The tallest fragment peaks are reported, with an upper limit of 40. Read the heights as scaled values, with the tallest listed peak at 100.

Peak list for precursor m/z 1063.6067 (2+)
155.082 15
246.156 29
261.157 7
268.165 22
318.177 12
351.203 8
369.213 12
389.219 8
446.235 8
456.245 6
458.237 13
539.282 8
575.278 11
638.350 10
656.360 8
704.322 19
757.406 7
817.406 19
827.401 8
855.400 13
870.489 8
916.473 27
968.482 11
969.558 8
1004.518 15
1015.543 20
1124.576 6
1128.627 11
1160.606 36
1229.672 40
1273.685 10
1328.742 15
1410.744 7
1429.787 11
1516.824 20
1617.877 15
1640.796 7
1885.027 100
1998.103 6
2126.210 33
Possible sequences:
- KIPGITSTVTLVVIEEQGGKG	99%
Theoretical neutral mass: 2125.1994 Da; Precursor error: -0.3 ppm; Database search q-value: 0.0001; Protein: Putative transcriptional regulator, AsnC family (NVIE_029540, A0A060HW21); Taxon: Nitrososphaera viennensis; Neutral mass: 2125.199 Da; Residues the ladder does not order: P3-I5, G19-G21
Ions assigned: 155.08 is internal PG, 261.16 is y3, 268.17 is internal IPG, 318.18 is y4, 369.21 is internal PGIT, 446.24 is y5, 456.25 is internal PGITS, 575.28 is y6, 656.36 is y13-17^2, 704.32 is y7, 817.41 is y8, 916.47 is y9, 1015.54 is y10, 1128.63 is y11, 1229.67 is y12, 1328.74 is y13, 1429.79 is y14, 1516.82 is y15, 1617.88 is y16, 1885.03 is y19, 1998.10 is y20, 2126.21 is prec

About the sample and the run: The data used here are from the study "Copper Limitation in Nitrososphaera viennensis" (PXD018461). Origin (species): Nitrososphaera viennensis EN76. Recorded for this sample: strain: EN76; material: cells; treatment: copper limitation (TETA chelator); time: 13 days; extract: TRIzol protein extract. Protease for the digest: trypsin. Data were collected on Q Exactive Plus. Fragment m/z values are singly charged equivalents where a charge could be assigned, and as recorded otherwise.